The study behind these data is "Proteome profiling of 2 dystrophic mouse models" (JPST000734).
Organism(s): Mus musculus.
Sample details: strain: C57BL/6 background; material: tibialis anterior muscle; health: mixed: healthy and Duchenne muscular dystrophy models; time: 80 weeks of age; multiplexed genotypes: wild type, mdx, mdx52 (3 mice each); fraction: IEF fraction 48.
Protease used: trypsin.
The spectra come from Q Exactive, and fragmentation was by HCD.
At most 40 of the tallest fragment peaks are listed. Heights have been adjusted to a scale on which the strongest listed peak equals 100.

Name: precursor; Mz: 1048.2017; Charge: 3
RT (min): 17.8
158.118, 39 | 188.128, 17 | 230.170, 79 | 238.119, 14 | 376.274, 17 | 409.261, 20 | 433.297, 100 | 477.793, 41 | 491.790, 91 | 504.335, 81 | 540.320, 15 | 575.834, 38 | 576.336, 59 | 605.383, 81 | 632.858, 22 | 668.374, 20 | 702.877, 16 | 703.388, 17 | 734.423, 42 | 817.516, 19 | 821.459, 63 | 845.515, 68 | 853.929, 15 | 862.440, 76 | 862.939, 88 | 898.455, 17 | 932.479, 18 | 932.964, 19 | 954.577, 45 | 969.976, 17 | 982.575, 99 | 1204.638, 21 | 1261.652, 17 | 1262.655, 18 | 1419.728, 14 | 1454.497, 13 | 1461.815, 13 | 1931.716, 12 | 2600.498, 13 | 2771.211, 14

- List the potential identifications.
  [TMT6plex]-EK[TMT6plex]EHPAGGASGEDASGPGTQSETAGK[TMT6plex]
Conf.: high

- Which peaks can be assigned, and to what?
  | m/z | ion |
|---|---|
| 433.297 | y2 |
| 982.575 | b4 |
| 491.790 | b4^2 |
| 862.939 | b13^2 isotope |
| 504.335 | y3 |
| 605.383 | y4 |
| 230.170 | cleaved tag |
| 862.440 | b13^2 |
| 845.515 | b3 |
| 821.459 | y6 |
| 954.577 | a4 |
| 734.423 | y5 |
| 575.834 | b6^2 |
| 632.858 | b8^2 |
| 1204.638 | y10 |
| 668.374 | b9^2 |
| 817.516 | a3 |
| 932.964 | b15-17^2 |
| 932.479 | y7-17 |
| 1262.655 | y11 isotope |
| 376.274 | y1 |
| 1261.652 | y11 |
| 969.976 | b16^2 |
| 702.877 | b10-18^2 |
| 540.320 | b5^2 |
| 853.929 | b13-17^2 |
| 1419.728 | y13 |

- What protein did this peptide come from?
  Nuclear mitotic apparatus protein 1 (Numa1, E9Q7G0), residues 1085 to 1110.

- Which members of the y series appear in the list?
  y1, y2, y3, y4, y5, y6, y10, y11 and y13.

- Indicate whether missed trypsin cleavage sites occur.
  Number missed: 1, directly after K2.

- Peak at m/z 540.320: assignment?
  m/z 540.320, ion b5^2, the first 5 residues (EKEHP), charge 2+.